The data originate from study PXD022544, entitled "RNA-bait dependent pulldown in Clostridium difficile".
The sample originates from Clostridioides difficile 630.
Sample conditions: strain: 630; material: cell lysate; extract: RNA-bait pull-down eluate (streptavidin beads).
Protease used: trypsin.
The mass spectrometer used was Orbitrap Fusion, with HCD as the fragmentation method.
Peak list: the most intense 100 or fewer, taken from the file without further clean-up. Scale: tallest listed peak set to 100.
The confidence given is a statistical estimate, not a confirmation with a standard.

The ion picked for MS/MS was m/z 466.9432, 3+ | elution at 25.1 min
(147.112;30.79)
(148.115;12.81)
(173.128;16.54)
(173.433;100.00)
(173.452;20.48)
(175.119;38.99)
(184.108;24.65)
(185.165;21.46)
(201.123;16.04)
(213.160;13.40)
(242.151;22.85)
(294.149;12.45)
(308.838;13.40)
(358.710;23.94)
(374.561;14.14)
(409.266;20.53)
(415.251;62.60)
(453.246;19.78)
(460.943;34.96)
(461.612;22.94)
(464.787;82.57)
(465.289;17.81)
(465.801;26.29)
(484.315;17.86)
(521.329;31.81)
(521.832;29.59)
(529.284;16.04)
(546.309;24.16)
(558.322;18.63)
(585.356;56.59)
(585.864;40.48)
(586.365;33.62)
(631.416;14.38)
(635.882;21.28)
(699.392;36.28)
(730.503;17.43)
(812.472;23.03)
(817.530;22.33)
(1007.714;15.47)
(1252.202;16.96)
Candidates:
* QTGAIVIGISQRR (confidence 0.99)
Mods: none | Chemical formula: C59H107N21O18 | Calculated mass: 1397.8103 Da | Precursor error: -1.8 ppm | Matched intensity: 55% | Protein's organism: Clostridioides difficile | Precursor neutral mass: 1397.808 Da | Order not fixed by the main ion series: G3-A4, G8-I9, S10-R12
Peak annotations:
- y1, 175.119
- y4, 546.309
- y6++, 358.710
- y7++, 415.251
- y8++, 464.787
- y9++, 521.329
- y11++, 585.356
- y12++, 635.882
- y4-NH3, 529.284
- y6-NH3, 699.392
- y7-NH3, 812.472
- b5-H2O, 453.246
- precursor-H2O+++, 460.943
- internal IS-CO, 173.128
- internal IV-CO, 185.165
- internal IS, 201.123
- internal IV, 213.160
- internal GAI, 242.151
- y8++ M+1, 465.289
- y9++ M+1, 521.832